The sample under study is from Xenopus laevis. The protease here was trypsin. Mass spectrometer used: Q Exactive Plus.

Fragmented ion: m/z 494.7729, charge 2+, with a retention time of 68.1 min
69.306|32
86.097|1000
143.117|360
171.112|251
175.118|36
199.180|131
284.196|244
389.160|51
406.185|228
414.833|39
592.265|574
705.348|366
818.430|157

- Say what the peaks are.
  y1 at 175.12 | y3 at 406.19 | y4 at 592.27 | y5 at 705.35 | y6 at 818.43 | b2 at 171.11 | b3 at 284.20 | y3-17 at 389.16 | a2 at 143.12 | imm. L/I at 86.10

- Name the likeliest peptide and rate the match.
  - GLLLWCQR: very strong

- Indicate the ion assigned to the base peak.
  The peak at m/z 86.097 belongs to imm. L/I, i.e. the immonium ion of leucine or isoleucine.

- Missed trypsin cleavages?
  Zero.

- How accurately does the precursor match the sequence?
  m/z calculated: 494.7735. Resulting error: -1.2 ppm.